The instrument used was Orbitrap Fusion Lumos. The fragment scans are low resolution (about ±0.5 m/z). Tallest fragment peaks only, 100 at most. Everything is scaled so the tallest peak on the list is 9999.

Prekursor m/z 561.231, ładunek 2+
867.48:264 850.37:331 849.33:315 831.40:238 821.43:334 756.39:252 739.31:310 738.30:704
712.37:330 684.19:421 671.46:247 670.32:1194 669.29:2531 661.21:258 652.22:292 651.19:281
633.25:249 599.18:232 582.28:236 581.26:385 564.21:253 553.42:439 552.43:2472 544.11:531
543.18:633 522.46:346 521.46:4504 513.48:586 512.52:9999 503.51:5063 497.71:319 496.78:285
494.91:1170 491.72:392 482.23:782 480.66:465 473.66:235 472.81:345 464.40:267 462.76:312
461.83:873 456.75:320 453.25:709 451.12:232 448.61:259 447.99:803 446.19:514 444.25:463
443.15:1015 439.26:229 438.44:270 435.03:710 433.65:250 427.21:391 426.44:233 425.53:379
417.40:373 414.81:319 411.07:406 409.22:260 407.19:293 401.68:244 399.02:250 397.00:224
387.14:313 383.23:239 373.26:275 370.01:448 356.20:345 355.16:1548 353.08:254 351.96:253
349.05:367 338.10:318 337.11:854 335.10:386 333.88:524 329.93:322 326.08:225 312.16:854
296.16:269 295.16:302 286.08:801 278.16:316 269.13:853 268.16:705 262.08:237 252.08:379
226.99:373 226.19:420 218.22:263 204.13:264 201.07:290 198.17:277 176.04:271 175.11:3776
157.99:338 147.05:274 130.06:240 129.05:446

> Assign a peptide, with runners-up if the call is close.
ERS[Phospho]PEMHR, probability 99%

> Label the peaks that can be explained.
- 175.11: y1
- 268.16: b2-H2O
- 269.13: b2-NH3
- 286.08: b2
- 295.16: y2-NH3
- 312.16: y2
- 355.16: b3-H3PO4
- 356.20: b3-H3PO4 isotope
- 443.15: y3
- 447.99: y7-H3PO4++
- 512.52: prec-H3PO4++
- 552.43: prec-H2O++
- 581.26: b5-H3PO4
- 661.21: b5-H2O
- 669.29: y5
- 670.32: y5 isotope
- 712.37: b6-H3PO4
- 738.30: y6-H3PO4
- 739.31: y6-H3PO4 isotope
- 849.33: b7-H3PO4

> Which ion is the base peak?
The signal at m/z 512.52 is annotated prec-H3PO4++: the whole peptide after loss of phosphoric acid.

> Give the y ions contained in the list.
y1, y2, y3 and y5.

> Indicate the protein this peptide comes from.
Transmembrane and coiled-coil domains protein 2 (Tmcc2, Q80W04), residues 124 to 131.